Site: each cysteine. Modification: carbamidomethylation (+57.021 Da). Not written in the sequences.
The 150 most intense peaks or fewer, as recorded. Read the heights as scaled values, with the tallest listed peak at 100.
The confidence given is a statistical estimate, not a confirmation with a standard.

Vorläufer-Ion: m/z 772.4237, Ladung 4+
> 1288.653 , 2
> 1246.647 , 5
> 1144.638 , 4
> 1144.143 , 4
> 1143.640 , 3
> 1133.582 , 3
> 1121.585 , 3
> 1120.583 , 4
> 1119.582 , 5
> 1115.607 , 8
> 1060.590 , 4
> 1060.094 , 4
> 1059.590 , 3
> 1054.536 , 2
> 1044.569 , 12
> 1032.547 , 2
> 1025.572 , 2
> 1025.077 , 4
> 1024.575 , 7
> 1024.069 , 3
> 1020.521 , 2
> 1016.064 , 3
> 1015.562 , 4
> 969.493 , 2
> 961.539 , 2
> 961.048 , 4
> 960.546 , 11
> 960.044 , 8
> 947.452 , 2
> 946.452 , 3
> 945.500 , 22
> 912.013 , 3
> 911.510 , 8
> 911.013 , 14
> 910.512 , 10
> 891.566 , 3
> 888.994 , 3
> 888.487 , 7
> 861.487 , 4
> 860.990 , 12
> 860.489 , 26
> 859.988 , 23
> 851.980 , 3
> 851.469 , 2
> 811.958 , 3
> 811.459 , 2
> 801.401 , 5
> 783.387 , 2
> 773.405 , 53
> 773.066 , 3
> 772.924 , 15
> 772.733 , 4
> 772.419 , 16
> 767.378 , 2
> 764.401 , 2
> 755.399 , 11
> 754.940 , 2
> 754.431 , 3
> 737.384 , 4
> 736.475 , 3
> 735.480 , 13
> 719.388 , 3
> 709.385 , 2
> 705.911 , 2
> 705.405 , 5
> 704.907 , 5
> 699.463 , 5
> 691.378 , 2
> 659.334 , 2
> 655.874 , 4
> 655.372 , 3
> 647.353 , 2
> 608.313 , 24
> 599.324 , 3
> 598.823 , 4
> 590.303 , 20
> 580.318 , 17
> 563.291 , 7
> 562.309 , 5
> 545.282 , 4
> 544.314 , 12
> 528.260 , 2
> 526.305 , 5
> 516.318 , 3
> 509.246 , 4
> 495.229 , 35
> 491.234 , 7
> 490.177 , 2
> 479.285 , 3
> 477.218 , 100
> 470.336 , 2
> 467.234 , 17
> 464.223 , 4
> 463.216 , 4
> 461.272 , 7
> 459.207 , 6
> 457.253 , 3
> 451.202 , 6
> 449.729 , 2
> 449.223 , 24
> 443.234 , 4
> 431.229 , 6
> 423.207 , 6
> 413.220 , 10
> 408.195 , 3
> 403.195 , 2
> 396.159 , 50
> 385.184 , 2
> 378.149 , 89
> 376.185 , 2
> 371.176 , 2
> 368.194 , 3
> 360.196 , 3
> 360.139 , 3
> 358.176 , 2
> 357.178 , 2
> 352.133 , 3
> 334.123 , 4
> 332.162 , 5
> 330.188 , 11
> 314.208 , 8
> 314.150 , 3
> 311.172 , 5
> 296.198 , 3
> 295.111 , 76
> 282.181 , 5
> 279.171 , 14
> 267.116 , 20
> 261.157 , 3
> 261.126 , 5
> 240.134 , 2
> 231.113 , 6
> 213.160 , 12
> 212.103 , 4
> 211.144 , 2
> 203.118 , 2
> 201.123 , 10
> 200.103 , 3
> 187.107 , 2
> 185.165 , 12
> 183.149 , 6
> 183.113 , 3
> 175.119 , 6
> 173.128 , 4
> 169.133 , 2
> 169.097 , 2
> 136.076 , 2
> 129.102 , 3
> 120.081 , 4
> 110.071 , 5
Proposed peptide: VLVTSADDPAAQVTPNVVIGSHTDLAALRR
Probability correct: 0.90
Modifications: none
Cleavages seen: 14 of 29
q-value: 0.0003
Neutral mass: 3085.666 Da
Fragment matches:
  773.405 a8
  860.489 y16++ isotope
  859.988 y16++
  772.419 prec++++
  911.013 y17++ isotope
  185.165 a2
  860.990 y16++ 2nd isotope
  213.160 b2
  960.546 y18++ isotope
  910.512 y17++
  960.044 y18++
  911.510 y17++ 2nd isotope
  1024.575 y19++ isotope
  175.119 y1
  801.401 b8
  110.071 immonium H
  699.463 y6
  704.907 y13++
  705.405 y13++ isotope
  861.487 y16++ 3rd isotope
  961.048 y18++ 2nd isotope
  1060.094 y20++ isotope
  1060.590 y20++ 2nd isotope
  1015.562 y19-NH3++
  1025.077 y19++ 2nd isotope
  1144.638 y22++ 2nd isotope
  655.874 y12++ isotope
  1144.143 y22++ isotope
  598.823 y11++
  1024.069 y19++
  912.013 y17++ 3rd isotope
  1059.590 y20++
  655.372 y12++
  1016.064 y19-NH3++ isotope
  754.431 y14++
  811.958 y15++ isotope
  1143.640 y22++
  719.388 y28++++
  599.324 y11++ isotope
  705.911 y13++ 2nd isotope
  851.469 y16-NH3++
  969.493 b10
  1025.572 y19++ 3rd isotope
  783.387 b8-H2O
  811.459 y15++
Another precursor seems to contribute: LSVMAVGGELVDISR [z=2] - b2 201.123, b4 431.229, y9 945.500, y10 1044.569, y11 1115.607, y12 1246.647

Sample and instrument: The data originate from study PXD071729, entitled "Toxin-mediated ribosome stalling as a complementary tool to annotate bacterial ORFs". Organism of origin: Mycobacterium tuberculosis H37Rv. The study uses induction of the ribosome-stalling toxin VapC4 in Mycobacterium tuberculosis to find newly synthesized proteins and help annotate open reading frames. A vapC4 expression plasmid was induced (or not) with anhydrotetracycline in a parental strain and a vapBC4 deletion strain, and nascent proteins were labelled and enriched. For digestion, trypsin was used. MS used: Orbitrap Eclipse.